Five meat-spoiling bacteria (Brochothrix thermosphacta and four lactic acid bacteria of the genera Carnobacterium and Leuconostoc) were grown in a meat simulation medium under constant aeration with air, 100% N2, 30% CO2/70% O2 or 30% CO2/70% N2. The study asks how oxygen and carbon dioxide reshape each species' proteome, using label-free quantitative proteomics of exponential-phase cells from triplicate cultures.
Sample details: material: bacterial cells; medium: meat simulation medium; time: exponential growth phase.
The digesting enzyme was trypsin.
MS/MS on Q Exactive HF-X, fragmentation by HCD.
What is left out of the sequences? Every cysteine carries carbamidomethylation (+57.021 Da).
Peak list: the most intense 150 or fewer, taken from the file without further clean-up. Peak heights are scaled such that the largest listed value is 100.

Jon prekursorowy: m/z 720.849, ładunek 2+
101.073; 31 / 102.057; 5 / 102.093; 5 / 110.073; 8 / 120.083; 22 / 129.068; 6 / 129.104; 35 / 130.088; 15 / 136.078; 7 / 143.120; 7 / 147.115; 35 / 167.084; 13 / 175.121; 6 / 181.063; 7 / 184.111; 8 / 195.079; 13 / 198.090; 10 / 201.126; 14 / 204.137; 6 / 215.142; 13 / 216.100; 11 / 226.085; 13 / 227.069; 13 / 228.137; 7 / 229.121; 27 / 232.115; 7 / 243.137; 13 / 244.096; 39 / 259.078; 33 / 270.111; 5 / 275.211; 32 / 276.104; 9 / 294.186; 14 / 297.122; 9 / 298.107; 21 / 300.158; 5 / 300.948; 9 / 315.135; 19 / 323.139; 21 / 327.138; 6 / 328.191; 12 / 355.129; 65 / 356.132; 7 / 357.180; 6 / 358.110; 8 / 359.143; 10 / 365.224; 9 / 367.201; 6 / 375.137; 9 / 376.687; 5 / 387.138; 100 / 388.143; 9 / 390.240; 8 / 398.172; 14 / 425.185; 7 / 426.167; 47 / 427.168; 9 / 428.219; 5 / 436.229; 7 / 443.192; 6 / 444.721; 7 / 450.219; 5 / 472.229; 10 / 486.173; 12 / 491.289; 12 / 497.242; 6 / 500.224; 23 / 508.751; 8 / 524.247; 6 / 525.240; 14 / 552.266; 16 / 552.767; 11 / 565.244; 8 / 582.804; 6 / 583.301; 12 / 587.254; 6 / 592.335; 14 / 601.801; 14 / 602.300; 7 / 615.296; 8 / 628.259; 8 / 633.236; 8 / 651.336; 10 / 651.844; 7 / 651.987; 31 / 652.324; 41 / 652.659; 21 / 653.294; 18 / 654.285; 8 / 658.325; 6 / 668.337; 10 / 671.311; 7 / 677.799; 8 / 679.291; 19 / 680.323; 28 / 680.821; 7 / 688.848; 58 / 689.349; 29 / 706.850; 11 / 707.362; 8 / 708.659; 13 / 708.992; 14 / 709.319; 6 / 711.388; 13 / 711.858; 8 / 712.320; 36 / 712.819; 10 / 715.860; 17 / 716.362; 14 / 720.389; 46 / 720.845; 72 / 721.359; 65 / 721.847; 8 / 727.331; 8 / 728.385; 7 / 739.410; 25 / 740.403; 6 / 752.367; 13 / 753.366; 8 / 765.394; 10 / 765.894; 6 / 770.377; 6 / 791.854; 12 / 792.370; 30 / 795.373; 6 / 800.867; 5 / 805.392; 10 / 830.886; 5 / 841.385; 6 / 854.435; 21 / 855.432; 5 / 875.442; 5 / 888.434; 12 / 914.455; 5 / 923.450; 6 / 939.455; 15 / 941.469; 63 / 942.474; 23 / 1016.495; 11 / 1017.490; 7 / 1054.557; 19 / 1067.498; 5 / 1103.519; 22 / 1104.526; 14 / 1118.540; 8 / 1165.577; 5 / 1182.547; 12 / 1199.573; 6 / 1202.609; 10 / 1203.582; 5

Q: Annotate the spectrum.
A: 387.138 [b3], 720.845 [prec^2+], 941.469 [y8], 688.848 [prec-CH4SO^2+], 147.115 [y1], 129.104 [y1-H2O], 259.078 [b2], 275.211 [y2], 101.073 [immonium Q], 689.349 [prec-CH4SO^2+ iso1], 739.410 [y6], 500.224 [b4], 942.474 [y8 iso1], 120.083 [immonium F], 323.139 [b3-CH4SO], 854.435 [y7], 1054.557 [y9], 130.088 [y1-NH3], 592.335 [y5], 195.079 [b2-CH4SO], 583.301 [y10-NH3^2+], 491.289 [y4], 472.229 [a4], 359.143 [a3], 388.143 [b3 iso1], 390.240 [y3], 582.804 [y10-H2O^2+], 923.450 [y8-H2O], 587.254 [b5], 855.432 [y7 iso1]

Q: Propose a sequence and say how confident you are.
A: (pyro)-QM(ox)QLSDFTTDKK, probability 0.99
Probable co-eluting peptide: QMDQFLNDM(ox)QR, 2+, precursor 721.32. Ions: 175.121 [y1], 375.137 [b3], 450.219 [y3], 565.244 [y4], 679.291 [y5]